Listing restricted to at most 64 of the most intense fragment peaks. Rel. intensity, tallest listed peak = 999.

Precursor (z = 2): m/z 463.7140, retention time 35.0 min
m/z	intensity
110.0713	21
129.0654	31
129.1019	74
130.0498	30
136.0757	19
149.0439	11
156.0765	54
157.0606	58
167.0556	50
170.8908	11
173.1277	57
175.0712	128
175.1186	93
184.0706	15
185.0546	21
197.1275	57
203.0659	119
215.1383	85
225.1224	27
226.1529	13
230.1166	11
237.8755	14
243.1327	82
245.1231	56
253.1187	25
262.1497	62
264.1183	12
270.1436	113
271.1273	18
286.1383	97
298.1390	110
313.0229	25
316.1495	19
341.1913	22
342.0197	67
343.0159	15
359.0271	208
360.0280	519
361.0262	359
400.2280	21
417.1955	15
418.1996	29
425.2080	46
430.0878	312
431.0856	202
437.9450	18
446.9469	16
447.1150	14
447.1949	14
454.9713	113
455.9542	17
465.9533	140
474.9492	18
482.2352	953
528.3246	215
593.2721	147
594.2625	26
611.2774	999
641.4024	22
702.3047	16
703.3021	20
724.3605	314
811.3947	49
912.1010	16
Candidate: N[+0.9840]SLEGYSR
Posterior probability: 0.99
PTMs: deamidation on N1
Chemical formula: C38H59N11O16
Theoretical neutral mass: 925.4141 Da
Precursor error: -0.7 ppm
Cleavages seen: 6 of 7
Species: Homo sapiens
Measured neutral mass: 925.413 Da
Fragment matches: 136.0757 = immonium Y; 175.0712 = a2+; 175.1186 = y1+; 185.0546 = b2-H2O+; 203.0659 = b2+; 215.1383 = int(LE-CO); 225.1224 = int(LE-H2O); 243.1327 = int(LE); 245.1231 = y2-NH3+; 262.1497 = y2+; 298.1390 = b3-H2O+; 316.1495 = b3+; 482.2352 = y4+; 593.2721 = y5-H2O+; 611.2774 = y5+; 724.3605 = y6+; 811.3947 = y7+

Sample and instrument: Sample from Homo sapiens. Digestion was done with trypsin. Fragmentation type: HCD.